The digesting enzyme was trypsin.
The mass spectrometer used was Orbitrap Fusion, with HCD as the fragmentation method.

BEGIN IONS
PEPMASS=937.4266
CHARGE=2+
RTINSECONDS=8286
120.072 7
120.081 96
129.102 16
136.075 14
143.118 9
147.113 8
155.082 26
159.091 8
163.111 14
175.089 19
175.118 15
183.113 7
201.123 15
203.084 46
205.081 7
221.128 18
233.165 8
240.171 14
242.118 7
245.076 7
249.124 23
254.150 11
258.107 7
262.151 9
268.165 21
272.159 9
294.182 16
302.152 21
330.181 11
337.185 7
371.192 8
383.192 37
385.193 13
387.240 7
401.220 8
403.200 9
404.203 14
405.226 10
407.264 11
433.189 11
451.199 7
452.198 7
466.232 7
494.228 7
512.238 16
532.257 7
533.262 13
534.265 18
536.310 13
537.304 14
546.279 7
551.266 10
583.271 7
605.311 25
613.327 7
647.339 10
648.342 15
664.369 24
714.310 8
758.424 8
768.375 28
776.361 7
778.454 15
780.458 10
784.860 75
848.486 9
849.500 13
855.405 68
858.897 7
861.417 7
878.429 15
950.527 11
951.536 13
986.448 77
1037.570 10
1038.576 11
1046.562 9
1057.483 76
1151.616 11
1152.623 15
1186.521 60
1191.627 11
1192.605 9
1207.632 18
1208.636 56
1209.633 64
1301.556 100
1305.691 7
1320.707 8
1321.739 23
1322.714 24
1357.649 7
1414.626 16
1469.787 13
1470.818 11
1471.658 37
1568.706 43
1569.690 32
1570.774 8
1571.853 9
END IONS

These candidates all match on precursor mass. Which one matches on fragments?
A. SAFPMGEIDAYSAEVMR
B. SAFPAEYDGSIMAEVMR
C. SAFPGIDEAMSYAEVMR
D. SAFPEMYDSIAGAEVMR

Option C: SAFPGIDEAMSYAEVMR. How many b and y ions match? 9 for A, 8 for B, 15 for C and 8 for D.

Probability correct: 99%
Matched peaks: 120.081: F immonium, 136.075: Y immonium, 155.082: PG internal, 175.089: AM-CO internal, 175.118: y1, 203.084: AM internal, 245.076: DE internal, 268.165: PGI internal, 302.152: FPG internal, 383.192: PGID internal, 385.193: b4-H2O, 403.200: b4, 405.226: y3, 512.238: PGIDE internal, 534.265: y4, 583.271: PGIDEA internal, 605.311: y5, 768.375: y6, 784.860: y14^2, 855.405: y7, 986.448: y8, 1057.483: y9, 1186.521: y10, 1301.556: y11, 1414.626: y12, 1471.658: y13, 1568.706: b15